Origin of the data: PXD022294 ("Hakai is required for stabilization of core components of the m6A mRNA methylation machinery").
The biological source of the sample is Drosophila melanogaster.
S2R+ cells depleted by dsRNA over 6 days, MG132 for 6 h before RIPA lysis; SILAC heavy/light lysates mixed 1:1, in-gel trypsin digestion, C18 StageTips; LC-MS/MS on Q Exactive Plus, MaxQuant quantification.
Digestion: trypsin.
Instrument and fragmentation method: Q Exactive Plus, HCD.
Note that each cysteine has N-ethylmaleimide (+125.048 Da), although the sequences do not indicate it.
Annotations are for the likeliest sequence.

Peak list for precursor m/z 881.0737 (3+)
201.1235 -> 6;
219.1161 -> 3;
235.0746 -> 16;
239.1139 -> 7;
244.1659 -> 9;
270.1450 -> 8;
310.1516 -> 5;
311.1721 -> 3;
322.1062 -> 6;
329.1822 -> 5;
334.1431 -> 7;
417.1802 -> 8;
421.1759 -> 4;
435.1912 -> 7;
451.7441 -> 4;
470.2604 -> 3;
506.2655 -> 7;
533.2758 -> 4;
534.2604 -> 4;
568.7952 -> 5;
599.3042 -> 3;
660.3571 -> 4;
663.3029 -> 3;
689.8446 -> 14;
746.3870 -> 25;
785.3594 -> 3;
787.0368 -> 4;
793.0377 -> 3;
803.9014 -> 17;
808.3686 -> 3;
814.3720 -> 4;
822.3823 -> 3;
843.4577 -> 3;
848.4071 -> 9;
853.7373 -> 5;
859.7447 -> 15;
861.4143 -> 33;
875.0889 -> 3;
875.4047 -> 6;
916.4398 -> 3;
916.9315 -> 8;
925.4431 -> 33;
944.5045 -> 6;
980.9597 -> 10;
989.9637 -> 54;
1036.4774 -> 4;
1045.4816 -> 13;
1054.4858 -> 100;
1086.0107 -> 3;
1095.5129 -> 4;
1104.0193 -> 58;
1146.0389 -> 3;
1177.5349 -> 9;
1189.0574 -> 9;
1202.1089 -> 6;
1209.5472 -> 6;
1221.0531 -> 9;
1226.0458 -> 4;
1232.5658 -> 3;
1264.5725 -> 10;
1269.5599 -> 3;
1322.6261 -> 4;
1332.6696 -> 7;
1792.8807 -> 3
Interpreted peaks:
| m/z | ion |
|---|---|
| 451.74 | y8²⁺ |
| 533.28 | y9²⁺ |
| 568.80 | y10²⁺ |
| 689.84 | y13²⁺ |
| 746.39 | y14²⁺ |
| 803.90 | y15²⁺ |
| 861.41 | y16²⁺ |
| 925.44 | y17²⁺ |
| 989.96 | y18²⁺ |
| 1054.49 | y19²⁺ |
| 1104.02 | y20²⁺ |
| 1177.53 | y21²⁺ |
| 785.36 | y21³⁺ |
| 1221.05 | y22²⁺ |
| 814.37 | y22³⁺ |
| 1264.57 | y23²⁺ |
| 201.12 | b2 |
| 435.19 | b4 |
| 534.26 | b5 |
| 663.30 | b6 |
| 916.44 | y17-H2O²⁺ |
| 916.93 | y17-NH3²⁺ |
| 980.96 | y18-H2O²⁺ |
| 1045.48 | y19-H2O²⁺ |
| 1095.51 | y20-NH3²⁺ |
| 1189.06 | y22-CH4SO²⁺ |
| 1232.57 | y23-CH4SO²⁺ |
| 270.15 | b3-H2O |
| 417.18 | b4-H2O |
| 470.26 | b5-CH4SO |
| 599.30 | b6-CH4SO |
| 506.27 | a5 |
| 859.74 | precursor-CH4SO³⁺ |
| 875.40 | precursor-NH3³⁺ |
| 235.07 | int(SM(ox)) |
| 322.11 | int(SSM(ox)) |
| 334.14 | int(SM(ox)V) |
| 421.18 | int(SSM(ox)V) |
Top candidate: LSSM(ox)VEEQDDIGNAAYGGQVETRR
ID confidence: very high
Mods: oxidation on M4
Formula: C107H173N33O43S
Theoretical neutral mass: 2640.2086 Da
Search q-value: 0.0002
Neutral mass: 2640.199 Da
Order taken from the database: G12-A14, G17-R24
Probable second peptide in the scan: LSQVSDSVTGQTVVDPK (2+), giving y2 244.17, b3 329.18, y8 843.46, y9 944.50, y13 1332.67